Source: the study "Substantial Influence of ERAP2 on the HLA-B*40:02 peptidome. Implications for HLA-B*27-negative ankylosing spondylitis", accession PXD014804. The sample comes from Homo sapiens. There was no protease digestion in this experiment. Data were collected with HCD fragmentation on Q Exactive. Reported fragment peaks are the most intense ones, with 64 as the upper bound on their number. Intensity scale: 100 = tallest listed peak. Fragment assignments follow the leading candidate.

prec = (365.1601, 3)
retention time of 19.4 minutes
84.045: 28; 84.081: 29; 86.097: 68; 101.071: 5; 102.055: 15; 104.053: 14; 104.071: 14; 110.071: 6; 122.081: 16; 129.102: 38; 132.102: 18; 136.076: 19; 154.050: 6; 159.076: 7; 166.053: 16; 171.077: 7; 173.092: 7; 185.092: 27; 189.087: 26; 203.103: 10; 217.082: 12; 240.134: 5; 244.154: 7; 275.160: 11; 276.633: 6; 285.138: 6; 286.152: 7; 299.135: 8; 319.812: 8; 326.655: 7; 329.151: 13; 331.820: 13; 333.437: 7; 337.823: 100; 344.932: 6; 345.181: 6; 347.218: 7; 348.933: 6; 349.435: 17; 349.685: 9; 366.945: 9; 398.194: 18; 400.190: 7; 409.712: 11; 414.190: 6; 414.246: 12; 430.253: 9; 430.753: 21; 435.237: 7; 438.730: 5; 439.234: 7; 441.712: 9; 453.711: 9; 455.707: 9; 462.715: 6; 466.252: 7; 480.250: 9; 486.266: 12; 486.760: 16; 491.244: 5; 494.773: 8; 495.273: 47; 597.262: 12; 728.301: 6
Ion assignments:
imm. K-NH3: 84.081
imm. E-H2O: 84.045
a2: 189.087
y1: 166.053
imm. E: 102.055
imm. M: 104.053
b2: 217.082
b5: 597.262
y2-CH4SO: 203.103
b8-H2O++: 455.707
b5++: 299.135
b3++: 173.092
b7++: 414.190
b3: 345.181
imm. H: 110.071
b6: 728.301
Proposed peptide: SEKDHMVTM[Oxidation]
Match confidence: strong
Modified residues: oxidation on M9
Elemental formula: C43H72N12O17S2
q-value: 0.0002
From protein: H/ACA ribonucleoprotein complex subunit DKC1 (DKC1, O60832)
Position in protein: 255-263
Observed mass: 1092.458 Da
Order taken from the database: S1-E2, D4-H5